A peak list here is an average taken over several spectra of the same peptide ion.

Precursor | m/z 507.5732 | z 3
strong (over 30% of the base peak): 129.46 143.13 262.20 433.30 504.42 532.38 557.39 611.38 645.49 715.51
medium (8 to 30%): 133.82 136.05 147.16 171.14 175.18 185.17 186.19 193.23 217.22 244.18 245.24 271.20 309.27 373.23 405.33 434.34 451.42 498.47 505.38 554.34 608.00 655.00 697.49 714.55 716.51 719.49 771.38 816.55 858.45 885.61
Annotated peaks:
ion	m/z
y1+	147.16
y2+	262.20
y4+	554.34
y5+	611.38
y6+	771.38
y7+	858.45
b4+	451.42
y2-H2O+	244.18
y3-H2O+	373.23
b4-H2O+	433.30
b5-H2O+	532.38
imm. Y	136.05
b4-H2O+ isotope	434.34
Proposed peptide: EAIHVISC[Carbamidomethyl]GYEDK - 99%
Modified residues: carbamidomethylation on C8 | Formula: C65H101N17O23S | Bonds covered: 7 of 12 | Order taken from the database: E1-H4, V5-I6, Y10-E11

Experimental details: Sample origin: Zea mays. For these spectra the fragmentation method was HCD. Fragment m/z values are accurate only to about 0.5.